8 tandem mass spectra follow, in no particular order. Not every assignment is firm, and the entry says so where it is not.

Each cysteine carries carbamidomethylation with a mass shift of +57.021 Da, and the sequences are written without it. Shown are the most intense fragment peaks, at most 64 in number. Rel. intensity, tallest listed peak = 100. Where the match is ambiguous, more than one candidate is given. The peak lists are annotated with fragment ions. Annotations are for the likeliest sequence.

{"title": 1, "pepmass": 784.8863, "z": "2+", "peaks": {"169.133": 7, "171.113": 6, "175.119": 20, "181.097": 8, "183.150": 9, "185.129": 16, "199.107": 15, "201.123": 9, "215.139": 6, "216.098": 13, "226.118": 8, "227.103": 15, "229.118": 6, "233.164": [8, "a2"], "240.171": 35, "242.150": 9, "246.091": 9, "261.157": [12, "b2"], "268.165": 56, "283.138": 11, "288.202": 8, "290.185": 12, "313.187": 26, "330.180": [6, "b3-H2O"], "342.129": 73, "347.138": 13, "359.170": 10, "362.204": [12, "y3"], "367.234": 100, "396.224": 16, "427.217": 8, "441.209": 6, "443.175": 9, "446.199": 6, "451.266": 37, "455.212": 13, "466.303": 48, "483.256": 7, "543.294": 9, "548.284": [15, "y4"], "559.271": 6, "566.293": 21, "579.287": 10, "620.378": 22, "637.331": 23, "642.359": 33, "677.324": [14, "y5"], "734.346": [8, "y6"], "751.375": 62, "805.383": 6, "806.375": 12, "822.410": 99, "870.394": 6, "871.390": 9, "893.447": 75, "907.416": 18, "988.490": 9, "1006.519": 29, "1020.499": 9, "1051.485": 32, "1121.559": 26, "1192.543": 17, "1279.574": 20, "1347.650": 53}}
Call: LFSEGSITGEWQSK
Posterior probability: 0.55
Competing matches: n/a

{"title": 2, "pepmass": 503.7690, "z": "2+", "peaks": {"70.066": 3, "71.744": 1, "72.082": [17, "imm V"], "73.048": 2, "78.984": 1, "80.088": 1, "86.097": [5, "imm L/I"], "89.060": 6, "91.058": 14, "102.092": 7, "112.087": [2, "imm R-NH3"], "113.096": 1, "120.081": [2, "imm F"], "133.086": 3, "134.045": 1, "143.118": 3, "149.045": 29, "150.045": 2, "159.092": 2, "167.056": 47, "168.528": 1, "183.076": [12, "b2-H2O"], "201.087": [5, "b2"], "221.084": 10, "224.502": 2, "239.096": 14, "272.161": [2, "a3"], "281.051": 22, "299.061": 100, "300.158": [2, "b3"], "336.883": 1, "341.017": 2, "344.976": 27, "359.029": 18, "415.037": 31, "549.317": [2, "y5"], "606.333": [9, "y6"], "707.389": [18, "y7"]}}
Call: (+42.01)-SAVTGGFLGR
Posterior probability: 0.70
Competing matches: n/a

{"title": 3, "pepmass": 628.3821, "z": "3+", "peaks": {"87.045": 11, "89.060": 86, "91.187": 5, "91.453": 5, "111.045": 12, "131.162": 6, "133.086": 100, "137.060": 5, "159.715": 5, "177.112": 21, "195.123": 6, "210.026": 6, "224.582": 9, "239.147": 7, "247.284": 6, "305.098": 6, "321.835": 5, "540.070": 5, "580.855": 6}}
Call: unknown

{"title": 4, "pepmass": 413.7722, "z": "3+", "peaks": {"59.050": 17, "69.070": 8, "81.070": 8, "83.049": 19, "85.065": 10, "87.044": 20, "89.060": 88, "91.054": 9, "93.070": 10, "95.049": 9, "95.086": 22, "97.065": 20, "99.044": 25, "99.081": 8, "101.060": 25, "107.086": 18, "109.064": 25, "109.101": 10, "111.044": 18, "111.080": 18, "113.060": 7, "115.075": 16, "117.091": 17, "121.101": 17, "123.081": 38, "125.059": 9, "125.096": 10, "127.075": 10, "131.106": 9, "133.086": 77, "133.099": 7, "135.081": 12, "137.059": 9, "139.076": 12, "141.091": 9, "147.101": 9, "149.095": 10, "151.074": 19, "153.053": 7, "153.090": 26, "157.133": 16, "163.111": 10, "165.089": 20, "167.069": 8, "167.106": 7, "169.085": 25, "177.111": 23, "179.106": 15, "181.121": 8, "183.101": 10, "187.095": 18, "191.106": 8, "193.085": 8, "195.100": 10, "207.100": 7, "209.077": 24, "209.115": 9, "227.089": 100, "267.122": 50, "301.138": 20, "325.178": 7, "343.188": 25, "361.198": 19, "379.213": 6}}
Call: unidentified

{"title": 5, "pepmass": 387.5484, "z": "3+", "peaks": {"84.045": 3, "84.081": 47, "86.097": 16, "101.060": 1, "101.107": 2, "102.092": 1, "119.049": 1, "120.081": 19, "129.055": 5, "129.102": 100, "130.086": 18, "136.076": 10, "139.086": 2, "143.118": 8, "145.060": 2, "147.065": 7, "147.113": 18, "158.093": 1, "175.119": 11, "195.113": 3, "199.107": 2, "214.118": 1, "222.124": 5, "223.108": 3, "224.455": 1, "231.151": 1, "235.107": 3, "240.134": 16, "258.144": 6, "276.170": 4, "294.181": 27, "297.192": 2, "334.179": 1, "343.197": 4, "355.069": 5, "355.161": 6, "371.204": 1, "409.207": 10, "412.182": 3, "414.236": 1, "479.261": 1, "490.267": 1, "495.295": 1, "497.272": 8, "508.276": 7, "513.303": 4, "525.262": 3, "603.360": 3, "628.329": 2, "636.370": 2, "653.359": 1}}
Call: unassigned

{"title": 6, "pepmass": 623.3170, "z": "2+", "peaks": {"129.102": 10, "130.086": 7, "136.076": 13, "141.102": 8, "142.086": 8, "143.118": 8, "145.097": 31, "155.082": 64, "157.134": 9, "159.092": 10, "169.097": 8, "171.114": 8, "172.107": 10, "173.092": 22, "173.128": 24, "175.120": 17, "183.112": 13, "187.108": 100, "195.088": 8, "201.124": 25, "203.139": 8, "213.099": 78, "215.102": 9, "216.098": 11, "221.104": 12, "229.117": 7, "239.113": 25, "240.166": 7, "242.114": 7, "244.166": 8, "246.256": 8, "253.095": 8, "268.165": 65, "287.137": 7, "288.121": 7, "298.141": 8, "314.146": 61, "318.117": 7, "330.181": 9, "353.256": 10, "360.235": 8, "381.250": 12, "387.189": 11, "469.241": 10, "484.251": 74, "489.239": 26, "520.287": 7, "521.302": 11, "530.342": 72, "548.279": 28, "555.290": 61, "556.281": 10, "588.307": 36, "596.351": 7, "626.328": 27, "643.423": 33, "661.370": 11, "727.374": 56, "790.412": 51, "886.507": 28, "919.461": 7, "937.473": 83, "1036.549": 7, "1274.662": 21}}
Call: no reliable match

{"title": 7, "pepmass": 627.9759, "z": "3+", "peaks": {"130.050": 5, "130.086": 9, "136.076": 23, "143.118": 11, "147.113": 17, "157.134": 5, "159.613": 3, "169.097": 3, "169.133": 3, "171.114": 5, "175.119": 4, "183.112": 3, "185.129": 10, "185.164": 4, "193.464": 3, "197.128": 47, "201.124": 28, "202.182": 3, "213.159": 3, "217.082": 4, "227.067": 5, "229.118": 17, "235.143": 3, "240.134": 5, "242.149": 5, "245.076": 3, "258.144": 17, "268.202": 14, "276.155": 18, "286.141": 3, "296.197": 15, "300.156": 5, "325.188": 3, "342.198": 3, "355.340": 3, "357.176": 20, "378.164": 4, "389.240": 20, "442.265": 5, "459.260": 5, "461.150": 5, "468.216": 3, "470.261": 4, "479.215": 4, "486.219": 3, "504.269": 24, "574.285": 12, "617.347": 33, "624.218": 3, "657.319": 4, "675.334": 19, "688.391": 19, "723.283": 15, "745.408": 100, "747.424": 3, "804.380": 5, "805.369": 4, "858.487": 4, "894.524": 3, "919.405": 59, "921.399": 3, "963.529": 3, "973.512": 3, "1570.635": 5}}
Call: unassigned

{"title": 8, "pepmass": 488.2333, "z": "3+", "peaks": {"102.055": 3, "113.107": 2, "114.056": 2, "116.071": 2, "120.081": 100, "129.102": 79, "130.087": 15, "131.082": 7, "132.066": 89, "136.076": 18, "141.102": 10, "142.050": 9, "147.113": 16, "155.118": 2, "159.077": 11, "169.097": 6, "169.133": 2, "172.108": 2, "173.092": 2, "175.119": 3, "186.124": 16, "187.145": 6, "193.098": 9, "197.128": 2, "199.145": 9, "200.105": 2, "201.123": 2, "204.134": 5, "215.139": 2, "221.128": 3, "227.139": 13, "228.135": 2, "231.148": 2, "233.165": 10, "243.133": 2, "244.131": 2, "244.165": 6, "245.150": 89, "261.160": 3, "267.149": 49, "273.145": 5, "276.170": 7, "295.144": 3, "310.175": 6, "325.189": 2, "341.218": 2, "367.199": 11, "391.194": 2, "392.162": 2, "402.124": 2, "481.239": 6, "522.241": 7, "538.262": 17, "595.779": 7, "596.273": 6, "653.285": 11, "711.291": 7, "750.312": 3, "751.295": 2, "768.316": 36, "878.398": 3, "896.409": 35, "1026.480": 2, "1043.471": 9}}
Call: no reliable match

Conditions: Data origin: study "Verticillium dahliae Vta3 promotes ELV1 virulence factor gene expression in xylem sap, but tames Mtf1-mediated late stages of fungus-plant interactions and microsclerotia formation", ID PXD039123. The analysed material came from Verticillium dahliae JR2. The proteins underwent trypsin digestion. For these measurements the instrument was Q Exactive HF. The software merged each recognised isotope cluster into one peak at charge 1.